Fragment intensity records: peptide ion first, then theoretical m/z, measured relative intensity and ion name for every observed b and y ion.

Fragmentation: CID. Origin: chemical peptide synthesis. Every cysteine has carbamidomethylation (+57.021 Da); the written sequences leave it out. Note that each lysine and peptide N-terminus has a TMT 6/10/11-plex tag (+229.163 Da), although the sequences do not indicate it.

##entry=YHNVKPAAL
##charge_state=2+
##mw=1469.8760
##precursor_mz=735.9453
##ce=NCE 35
m/z                      RelativeIntensity [%]    annotation
364.747                  6.0                      y_5^2
371.229                  4.0                      y_4
393.234                  14.0                     b_1
530.292                  10.0                     b_2
539.832                  7.0                      y_8^2
550.834                  100.0                    b_5^2
599.361                  6.0                      b_6^2
634.879                  42.0                     b_7^2
644.335                  14.0                     b_3
670.398                  62.0                     b_8^2
728.487                  16.0                     y_5
743.404                  8.0                      b_4
827.555                  8.0                      y_6
941.598                  15.0                     y_7
1078.657                 21.0                     y_8
1100.662                 10.0                     b_5

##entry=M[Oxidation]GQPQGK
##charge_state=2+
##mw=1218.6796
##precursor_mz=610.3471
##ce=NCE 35
m/z                      RelativeIntensity [%]    annotation
329.708                  1.0                      y_4^2
376.276                  15.0                     y_1
377.206                  15.0                     b_1
393.737                  4.0                      y_5^2
422.248                  5.0                      y_6^2
433.297                  22.0                     y_2
434.227                  17.0                     b_2
561.356                  26.0                     y_3
562.286                  99.0                     b_3
658.409                  100.0                    y_4
659.338                  29.0                     b_4
786.467                  4.0                      y_5
787.397                  9.0                      b_5
843.489                  26.0                     y_6
844.418                  16.0                     b_6

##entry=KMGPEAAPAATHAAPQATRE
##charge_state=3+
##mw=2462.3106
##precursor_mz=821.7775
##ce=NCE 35
m/z                      RelativeIntensity [%]    annotation
294.218                  2.0                      b_1^2
359.738                  2.0                      b_2^2
388.249                  4.0                      b_3^2
405.209                  2.0                      y_3
436.775                  3.0                      b_4^2
476.246                  3.0                      y_4
490.749                  8.0                      y_9^2
501.296                  44.0                     b_5^2
536.815                  56.0                     b_6^2
541.273                  5.0                      y_10^2
572.333                  100.0                    b_7^2
576.791                  3.0                      y_11^2
587.428                  11.0                     b_1
604.305                  2.0                      y_5
612.310                  2.0                      y_12^2
620.860                  13.0                     b_8^2
656.378                  34.0                     b_9^2
660.836                  43.0                     y_13^2
691.897                  39.0                     b_10^2
696.355                  5.0                      y_14^2
701.358                  72.0                     y_6
718.469                  7.0                      b_2
731.873                  5.0                      y_15^2
742.421                  40.0                     b_11^2
772.395                  70.0                     y_7
775.490                  8.0                      b_3
796.395                  4.0                      y_16^2
810.950                  12.0                     b_12^2
843.432                  53.0                     y_8
844.921                  19.0                     y_17^2
846.469                  45.0                     b_13^2
872.543                  4.0                      b_4
873.432                  5.0                      y_18^2
881.987                  56.0                     b_14^2
938.952                  2.0                      y_19^2
980.491                  34.0                     y_9
994.543                  2.0                      b_16^2
1001.585                 9.0                      b_5
1030.062                 3.0                      b_17^2
1072.623                 13.0                     b_6
1080.585                 1.0                      b_18^2
1081.538                 21.0                     y_10
1143.660                 47.0                     b_7
1152.576                 12.0                     y_11
1223.613                 6.0                      y_12
1311.750                 5.0                      b_9
1320.666                 41.0                     y_13
1382.787                 7.0                      b_10
1391.703                 4.0                      y_14
1462.740                 4.0                      y_15
1483.834                 7.0                      b_11

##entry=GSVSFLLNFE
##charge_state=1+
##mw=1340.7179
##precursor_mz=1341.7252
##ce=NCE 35
m/z                      RelativeIntensity [%]    annotation
473.292                  9.0                      b_3
560.324                  13.0                     b_4
707.393                  37.0                     b_5
820.477                  88.0                     b_6
869.440                  1.0                      y_7
933.561                  77.0                     b_7
1047.604                 93.0                     b_8
1194.672                 100.0                    b_9

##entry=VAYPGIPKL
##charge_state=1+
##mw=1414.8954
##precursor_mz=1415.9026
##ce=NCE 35
m/z                      RelativeIntensity [%]    annotation
400.276                  3.0                      b_2
489.360                  2.0                      y_2
563.339                  23.0                     b_3
586.413                  85.0                     y_3
660.392                  2.0                      b_4
699.497                  5.0                      y_4
717.413                  21.0                     b_5
756.518                  3.0                      y_5
830.497                  61.0                     b_6
853.571                  100.0                    y_6
1016.634                 23.0                     y_7
1087.671                 23.0                     y_8
1284.808                 27.0                     b_8